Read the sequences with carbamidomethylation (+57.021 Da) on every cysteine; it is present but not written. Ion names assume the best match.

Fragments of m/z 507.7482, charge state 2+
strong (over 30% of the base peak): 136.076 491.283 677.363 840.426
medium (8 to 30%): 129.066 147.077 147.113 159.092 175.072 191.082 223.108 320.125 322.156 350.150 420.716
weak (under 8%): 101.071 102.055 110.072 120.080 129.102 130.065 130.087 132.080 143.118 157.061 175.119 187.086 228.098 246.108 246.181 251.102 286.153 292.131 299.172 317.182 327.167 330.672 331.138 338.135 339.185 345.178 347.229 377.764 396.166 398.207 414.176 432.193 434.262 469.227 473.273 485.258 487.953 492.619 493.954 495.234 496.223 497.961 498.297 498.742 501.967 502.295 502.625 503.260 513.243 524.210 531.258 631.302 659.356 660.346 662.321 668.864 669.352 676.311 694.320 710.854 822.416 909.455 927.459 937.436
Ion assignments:
* 129.102 = y(1)-H2O
* 130.087 = y(1)-NH3
* 136.076 = immonium Y
* 147.077 = a(2)
* 147.113 = y(1)
* 157.061 = b(2)-H2O
* 159.092 = immonium W
* 175.072 = b(2)
* 223.108 = SY-CO internal
* 228.098 = GST-H2O internal
* 246.108 = GST internal
* 246.181 = y(2)
* 251.102 = SY internal
* 320.125 = b(3)-H2O
* 322.156 = YW-CO internal
* 330.672 = y(6)-NH3 2+
* 331.138 = WGS internal
* 338.135 = b(3)
* 339.185 = y(6) 2+
* 345.178 = GSTV internal
* 347.229 = y(3)
* 350.150 = YW internal
* 420.716 = y(7) 2+
* 434.262 = y(4)
* 473.273 = y(5)-H2O
* 491.283 = y(5)
* 496.223 = a(4)
* 498.742 = precursor-H2O 2+
* 524.210 = b(4)
* 659.356 = y(6)-H2O
* 677.363 = y(6)
* 822.416 = y(7)-H2O
* 840.426 = y(7)
* 909.455 = y(8)-H2O
* 927.459 = y(8)
ID: SSYWGSTVK - 99%
Mods: none
Molecular formula: C46H67N11O15
Mass error: +0.0 ppm
Intensity explained: 83%
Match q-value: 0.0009
Protein match: Chymotrypsin-like elastase family member 1 (CELA1, Q9UNI1)
Protein positions: 179-187
Organism: Homo sapiens
Cleavage: one end was not made by the enzyme
Order not fixed by the main ion series: none

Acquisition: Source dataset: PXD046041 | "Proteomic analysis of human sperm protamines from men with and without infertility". The origin of the sample is Homo sapiens. Hypotonic sperm lysis, reduction/alkylation, HCl acid extraction and TCA precipitation of protamines; SDS-PAGE protamine 1/2 bands digested with trypsin, chymotrypsin or elastase; nanoLC C18 30 min gradient, Orbitrap Fusion Lumos data-dependent MS/MS. Recorded for this sample: material: sperm; extract: acid-extracted protamines, gel bands of protamine 1 and 2. The peptides result from digestion with trypsin. The spectra were recorded on Orbitrap Fusion Lumos.